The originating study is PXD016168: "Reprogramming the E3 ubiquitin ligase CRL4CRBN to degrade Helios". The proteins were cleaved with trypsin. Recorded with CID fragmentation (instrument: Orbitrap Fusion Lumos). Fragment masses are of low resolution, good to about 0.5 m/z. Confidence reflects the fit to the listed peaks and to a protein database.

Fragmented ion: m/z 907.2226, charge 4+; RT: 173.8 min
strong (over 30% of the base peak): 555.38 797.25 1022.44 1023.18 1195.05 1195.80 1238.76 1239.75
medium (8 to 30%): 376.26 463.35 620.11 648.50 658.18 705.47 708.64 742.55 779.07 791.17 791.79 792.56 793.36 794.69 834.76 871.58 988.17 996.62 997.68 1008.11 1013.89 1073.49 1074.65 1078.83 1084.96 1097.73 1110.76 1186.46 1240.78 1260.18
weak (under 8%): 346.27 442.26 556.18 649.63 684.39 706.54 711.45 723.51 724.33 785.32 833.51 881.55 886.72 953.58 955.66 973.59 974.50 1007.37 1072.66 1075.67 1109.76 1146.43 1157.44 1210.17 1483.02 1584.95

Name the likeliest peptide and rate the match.
[TMT6plex]-PVEPAASDLEPFTPTDQSVTPEAIAQGGQSK[TMT6plex] (99%)

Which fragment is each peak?
376.26 (y(1)) | 463.35 (y(2)) | 648.50 (y(4)) | 705.47 (y(5)) | 833.51 (y(6)) | 658.18 (y(11)++) | 708.64 (y(12)++) | 973.59 (y(17)++) | 1022.44 (y(18)++) | 1072.66 (y(19)++) | 1146.43 (y(20)++) | 1195.05 (y(21)++) | 555.38 (b(3)) | 723.51 (b(5)) | 881.55 (b(7)) | 996.62 (b(8)) | 1109.76 (b(9)) | 1238.76 (b(10)) | 620.11 (b(10)++) | 1483.02 (b(12)) | 1584.95 (y(14)-NH3) | 792.56 (b(13)++ or y(14)-H2O++) | 556.18 (b(3) isotope) | 706.54 (y(5) isotope) | 997.68 (b(8) isotope) | 1239.75 (b(10) isotope)

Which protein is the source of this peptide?
Mediator of DNA damage checkpoint protein 1 (MDC1, Q14676), residues 1652 to 1682.

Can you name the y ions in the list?
y1, y2, y4, y5, y6, y11, y12, y17, y18, y19, y20 and y21.

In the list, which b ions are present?
b3, b5, b7, b8, b9, b10 and b12.

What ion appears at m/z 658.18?
m/z 658.18 is y(11)++: the last 11 residues (PEAIAQGGQSK), charge 2+.